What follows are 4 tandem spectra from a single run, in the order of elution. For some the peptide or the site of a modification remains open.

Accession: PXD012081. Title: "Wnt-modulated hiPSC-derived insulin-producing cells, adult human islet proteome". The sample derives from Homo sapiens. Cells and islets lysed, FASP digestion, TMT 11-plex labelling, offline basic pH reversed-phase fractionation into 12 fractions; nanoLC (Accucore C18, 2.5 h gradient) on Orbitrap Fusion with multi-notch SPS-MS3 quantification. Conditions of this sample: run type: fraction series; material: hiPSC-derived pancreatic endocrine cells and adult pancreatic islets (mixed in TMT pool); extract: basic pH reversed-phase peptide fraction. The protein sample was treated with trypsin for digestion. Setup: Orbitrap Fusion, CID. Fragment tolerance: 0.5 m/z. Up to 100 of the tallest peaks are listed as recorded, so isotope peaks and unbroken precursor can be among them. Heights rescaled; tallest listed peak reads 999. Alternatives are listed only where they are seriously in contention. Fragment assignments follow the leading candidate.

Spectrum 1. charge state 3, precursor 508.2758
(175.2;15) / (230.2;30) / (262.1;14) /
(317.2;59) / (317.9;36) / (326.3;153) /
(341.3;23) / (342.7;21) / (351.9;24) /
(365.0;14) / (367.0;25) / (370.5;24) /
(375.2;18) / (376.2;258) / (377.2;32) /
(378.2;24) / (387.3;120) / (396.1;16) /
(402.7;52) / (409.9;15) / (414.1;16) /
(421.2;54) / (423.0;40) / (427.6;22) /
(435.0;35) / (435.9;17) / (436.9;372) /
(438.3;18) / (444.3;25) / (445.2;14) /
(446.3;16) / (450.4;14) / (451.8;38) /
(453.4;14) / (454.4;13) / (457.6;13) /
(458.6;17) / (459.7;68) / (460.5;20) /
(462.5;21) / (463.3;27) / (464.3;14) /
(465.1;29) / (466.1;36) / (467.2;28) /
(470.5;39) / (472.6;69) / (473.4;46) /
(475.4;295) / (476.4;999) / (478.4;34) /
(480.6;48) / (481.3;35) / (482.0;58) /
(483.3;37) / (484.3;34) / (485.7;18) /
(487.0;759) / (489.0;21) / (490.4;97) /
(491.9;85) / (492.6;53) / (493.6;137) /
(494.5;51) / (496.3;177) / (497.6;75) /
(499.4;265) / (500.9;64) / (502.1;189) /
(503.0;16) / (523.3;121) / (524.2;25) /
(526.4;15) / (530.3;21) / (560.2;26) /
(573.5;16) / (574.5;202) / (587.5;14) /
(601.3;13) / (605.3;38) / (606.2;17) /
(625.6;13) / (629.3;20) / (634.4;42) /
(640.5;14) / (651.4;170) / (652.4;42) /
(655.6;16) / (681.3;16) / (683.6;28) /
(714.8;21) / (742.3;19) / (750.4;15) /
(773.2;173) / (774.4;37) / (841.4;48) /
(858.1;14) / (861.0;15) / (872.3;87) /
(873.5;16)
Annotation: 376.2 [y1 +K[TMT6plex]], 523.3 [y2 +M[Oxidation]], 651.4 [y3 +Q], 326.3 [y3^2], 459.7 [y6^2 +PAV], 605.3 [b4], 773.2 [b6 +PA], 387.3 [b6^2], 872.3 [b7 +V], 436.9 [b7^2], 491.9 [b8-18^2], 574.5 [b9^2 or y8-18^2], 502.1 [precursor-18^3], 377.2 [y1 M+1], 524.2 [y2 M+1], 606.2 [b4 M+1], 652.4 [y3 M+1], 774.4 [b6 M+1], 873.5 [b7 M+1]
Top hit: [TMT6plex]-AGC[Carbamidomethyl]SPAVQM[Oxidation]K[TMT6plex], very high

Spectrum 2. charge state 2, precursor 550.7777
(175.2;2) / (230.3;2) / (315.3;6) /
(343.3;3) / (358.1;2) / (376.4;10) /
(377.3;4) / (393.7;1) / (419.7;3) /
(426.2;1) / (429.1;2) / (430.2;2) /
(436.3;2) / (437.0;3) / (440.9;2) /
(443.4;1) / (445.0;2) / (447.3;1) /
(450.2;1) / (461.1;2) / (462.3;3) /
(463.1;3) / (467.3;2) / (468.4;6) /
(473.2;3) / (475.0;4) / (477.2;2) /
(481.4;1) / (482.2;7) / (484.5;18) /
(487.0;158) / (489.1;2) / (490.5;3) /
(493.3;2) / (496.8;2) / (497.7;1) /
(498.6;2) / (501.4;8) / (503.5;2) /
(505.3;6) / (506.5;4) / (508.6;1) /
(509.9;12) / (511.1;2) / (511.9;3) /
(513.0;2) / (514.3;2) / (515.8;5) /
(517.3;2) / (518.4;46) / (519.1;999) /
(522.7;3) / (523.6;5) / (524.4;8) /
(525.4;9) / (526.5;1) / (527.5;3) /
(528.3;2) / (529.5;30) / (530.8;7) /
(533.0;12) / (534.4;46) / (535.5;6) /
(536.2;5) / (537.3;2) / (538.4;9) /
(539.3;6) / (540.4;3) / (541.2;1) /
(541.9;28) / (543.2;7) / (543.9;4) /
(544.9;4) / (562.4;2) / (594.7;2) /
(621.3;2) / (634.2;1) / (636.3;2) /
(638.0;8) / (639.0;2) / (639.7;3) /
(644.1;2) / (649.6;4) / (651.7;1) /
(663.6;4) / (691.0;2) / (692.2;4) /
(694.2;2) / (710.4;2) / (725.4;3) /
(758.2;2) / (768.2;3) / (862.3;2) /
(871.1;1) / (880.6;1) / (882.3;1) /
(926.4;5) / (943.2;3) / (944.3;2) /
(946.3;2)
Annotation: 541.9 [precursor-18^2]
Top hit: [TMT6plex]-IMM[Oxidation]M[Oxidation]GTR, very low; [TMT6plex]-IM[Oxidation]M[Oxidation]MGTR, very low; [TMT6plex]-IM[Oxidation]MM[Oxidation]GTR, very low

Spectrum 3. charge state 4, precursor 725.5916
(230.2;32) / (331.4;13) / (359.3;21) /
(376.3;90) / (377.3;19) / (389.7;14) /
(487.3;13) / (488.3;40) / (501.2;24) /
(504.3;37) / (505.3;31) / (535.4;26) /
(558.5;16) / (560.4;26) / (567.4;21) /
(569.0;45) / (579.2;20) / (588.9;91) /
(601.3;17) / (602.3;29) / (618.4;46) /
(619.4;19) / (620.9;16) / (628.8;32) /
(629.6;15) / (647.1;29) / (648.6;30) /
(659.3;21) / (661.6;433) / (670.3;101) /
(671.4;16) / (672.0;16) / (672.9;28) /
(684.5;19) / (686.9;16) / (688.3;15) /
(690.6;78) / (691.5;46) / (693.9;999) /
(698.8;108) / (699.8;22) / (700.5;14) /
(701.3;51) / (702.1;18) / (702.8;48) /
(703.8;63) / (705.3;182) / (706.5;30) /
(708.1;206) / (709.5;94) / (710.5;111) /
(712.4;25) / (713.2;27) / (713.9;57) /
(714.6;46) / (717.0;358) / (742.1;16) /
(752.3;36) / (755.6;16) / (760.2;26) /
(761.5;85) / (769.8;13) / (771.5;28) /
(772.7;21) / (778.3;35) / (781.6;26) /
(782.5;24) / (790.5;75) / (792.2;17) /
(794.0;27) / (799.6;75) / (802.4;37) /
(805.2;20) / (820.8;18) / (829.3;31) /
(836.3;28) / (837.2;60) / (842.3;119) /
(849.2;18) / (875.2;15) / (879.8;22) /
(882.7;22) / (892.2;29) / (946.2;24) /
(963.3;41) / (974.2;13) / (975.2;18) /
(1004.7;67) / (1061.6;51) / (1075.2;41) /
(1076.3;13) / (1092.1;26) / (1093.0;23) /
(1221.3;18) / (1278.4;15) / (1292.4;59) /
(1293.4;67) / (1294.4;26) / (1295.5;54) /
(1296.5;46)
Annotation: 376.3 [y1 +K[TMT6plex]], 504.3 [y2 +Q], 618.4 [y3 +N], 778.3 [y4 +C[Carbamidomethyl]], 790.5 [y11^2], 709.5 [b7^2], 802.4 [b9^2 +GE], 588.9 [b10^3 +C[Carbamidomethyl]], 670.3 [b12^3 +PF], 1061.6 [b13^2 +N], 708.1 [b13^3], 842.3 [b16^3 +C[Carbamidomethyl]NQ], 761.5 [b14^3 or y4-17], 377.3 [y1 M+1], 619.4 [y3 M+1]
Top hit: [TMT6plex]-C[Carbamidomethyl]K[TMT6plex]EM[Oxidation]C[Carbamidomethyl]HPGEC[Carbamidomethyl]PFNC[Carbamidomethyl]NQK[TMT6plex], very high

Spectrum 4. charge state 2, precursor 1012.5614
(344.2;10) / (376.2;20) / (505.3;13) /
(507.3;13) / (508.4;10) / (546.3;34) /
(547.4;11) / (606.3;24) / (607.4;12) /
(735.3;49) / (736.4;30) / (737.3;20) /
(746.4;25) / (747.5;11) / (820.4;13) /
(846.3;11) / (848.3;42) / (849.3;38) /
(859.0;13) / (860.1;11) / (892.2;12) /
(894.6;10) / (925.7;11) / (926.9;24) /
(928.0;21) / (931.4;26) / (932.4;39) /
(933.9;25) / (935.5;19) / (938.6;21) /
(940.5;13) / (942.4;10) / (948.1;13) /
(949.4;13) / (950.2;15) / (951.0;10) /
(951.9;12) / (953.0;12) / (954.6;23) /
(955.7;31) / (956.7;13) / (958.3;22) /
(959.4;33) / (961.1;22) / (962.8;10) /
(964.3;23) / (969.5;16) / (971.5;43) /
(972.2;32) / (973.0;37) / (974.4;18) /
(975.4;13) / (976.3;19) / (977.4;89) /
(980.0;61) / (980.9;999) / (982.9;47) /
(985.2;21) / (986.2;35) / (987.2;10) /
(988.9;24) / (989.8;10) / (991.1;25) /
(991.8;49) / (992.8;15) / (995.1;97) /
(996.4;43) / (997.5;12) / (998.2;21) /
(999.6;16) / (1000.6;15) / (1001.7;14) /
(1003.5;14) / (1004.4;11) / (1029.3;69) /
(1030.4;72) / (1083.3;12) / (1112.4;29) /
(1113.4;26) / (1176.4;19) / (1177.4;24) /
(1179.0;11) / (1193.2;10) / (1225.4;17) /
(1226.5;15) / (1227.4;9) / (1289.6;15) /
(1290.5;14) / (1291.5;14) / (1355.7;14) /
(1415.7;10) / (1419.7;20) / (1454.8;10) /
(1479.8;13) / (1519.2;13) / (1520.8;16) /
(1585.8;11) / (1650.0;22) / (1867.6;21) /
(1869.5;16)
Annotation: 376.2 [y1 +K[TMT6plex]], 546.3 [y3 +GI], 746.4 [y5 +AE], 932.4 [y7 +SV], 606.3 [b3 +[TMT6plex]-NYV], 735.3 [b4 +E], 848.3 [b5 +I], 977.4 [b6-18], 547.4 [y3 M+1], 607.4 [b3 M+1], 736.4 [b4 M+1], 747.5 [y5 M+1]
Top hit: [TMT6plex]-NYVEIM[Oxidation]PSVAEGIK[TMT6plex], high